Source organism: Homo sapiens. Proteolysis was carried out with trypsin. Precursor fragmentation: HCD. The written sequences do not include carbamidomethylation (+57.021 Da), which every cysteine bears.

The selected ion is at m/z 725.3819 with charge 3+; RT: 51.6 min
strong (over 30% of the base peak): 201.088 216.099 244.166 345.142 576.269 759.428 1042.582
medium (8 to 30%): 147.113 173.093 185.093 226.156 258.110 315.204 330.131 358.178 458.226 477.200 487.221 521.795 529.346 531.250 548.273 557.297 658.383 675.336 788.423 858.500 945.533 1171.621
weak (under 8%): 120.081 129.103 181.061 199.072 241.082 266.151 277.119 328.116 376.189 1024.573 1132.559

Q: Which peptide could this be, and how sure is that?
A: AEEFVVLSQEPSVTETIAPK
How sure: confident, 99%

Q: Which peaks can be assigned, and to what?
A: y1 = 147.113, y2 = 244.166, y3 = 315.204, y6 = 658.383, y7 = 759.428, y8 = 858.500, y9 = 945.533, y10 = 1042.582, y10²⁺ = 521.795, y11 = 1171.621, b2 = 201.088, b3 = 330.131, b4 = 477.200, b5 = 576.269, b6 = 675.336, b7 = 788.423, b10 = 1132.559, y1-H2O = 129.103, y2-H2O = 226.156, y10-H2O = 1024.573, a2 = 173.093, a5 = 548.273, internal PS = 185.093, internal SQ = 216.099, internal QE = 258.110, internal EF = 277.119, internal SQE = 345.142, internal EFV-H2O = 358.178, internal EFV = 376.189, internal LSQE = 458.226, F immonium = 120.081

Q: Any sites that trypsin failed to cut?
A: Zero.

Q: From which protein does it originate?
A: E1A-binding protein p400 (EP400, Q96L91), residues 2079 to 2098.